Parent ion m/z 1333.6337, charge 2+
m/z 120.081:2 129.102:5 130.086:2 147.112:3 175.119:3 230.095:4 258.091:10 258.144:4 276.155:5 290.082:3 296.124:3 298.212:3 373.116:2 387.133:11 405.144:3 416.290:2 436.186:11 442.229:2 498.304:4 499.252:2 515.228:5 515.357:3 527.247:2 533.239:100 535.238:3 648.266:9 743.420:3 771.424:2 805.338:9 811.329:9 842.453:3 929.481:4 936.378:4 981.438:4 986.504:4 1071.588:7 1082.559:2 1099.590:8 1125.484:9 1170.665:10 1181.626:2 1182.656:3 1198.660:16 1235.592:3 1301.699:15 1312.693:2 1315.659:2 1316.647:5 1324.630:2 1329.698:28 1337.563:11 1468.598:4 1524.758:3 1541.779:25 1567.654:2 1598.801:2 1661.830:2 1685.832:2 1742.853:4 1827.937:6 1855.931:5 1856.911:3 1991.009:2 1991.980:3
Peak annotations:
| m/z | ion |
|---|---|
| 129.102 | y_1-H2O |
| 130.086 | y_1-NH3 |
| 147.112 | y_1 |
| 230.095 | internal-PC[Carbamidomethyl]-CO |
| 258.091 | internal-PC[Carbamidomethyl] |
| 258.144 | y_2-H2O |
| 276.155 | y_2 |
| 290.082 | internal-EC[Carbamidomethyl] |
| 373.116 | internal-DPC[Carbamidomethyl] |
| 387.133 | internal-PC[Carbamidomethyl]E |
| 436.186 | y_3 |
| 498.304 | b_4 |
| 515.228 | y_4-H2O |
| 527.247 | internal-PDGSGI |
| 533.239 | y_4 |
| 648.266 | y_5 |
| 743.420 | a_6 |
| 771.424 | b_6 |
| 811.329 | y_6 |
| 842.453 | b_7 |
| 929.481 | b_8 |
| 981.438 | y_8 |
| 986.504 | b_9 |
| 1082.559 | b_10-NH3 |
| 1099.590 | b_10 |
| 1125.484 | y_10 |
| 1170.665 | a_11 |
| 1181.626 | b_11-NH3 |
| 1198.660 | b_11 |
| 1301.699 | a_12 |
| 1324.630 | p-H2O++ |
| 1329.698 | b_12 |
| 1337.563 | y_12 |
| 1468.598 | y_13 |
| 1524.758 | b_14-NH3 |
| 1541.779 | b_14 |
| 1598.801 | b_15 |
| 1685.832 | b_16 |
| 1742.853 | b_17 |
| 1827.937 | a_18 |
| 1855.931 | b_18 |
Peptide call: RVLEC[Carbamidomethyl]LASGIVMPDGSGIYDPC[Carbamidomethyl]EK, probability 99%
Molecular formula: C113H184N30O38S3; Theoretical neutral mass: 2665.2550 Da; Bonds covered: 18 of 23; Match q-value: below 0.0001; Protein match: Interleukin enhancer-binding factor 3 (ILF3, Q12906); Location: 274-297; Species: Homo sapiens; Order not fixed by the main ion series: R1-E4, C5-L6, P13-D14

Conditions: The specimen is from Homo sapiens. Sample details: strain: HEK293T; material: cells; genotype: overexpression of Flag-tagged Amuc_2172; treatment: bait: Flag-Amuc_2172; extract: anti-Flag immunoprecipitation. Peptides were generated by digestion with trypsin. Fragmentation was carried out by HCD, with Orbitrap Fusion Lumos as the instrument.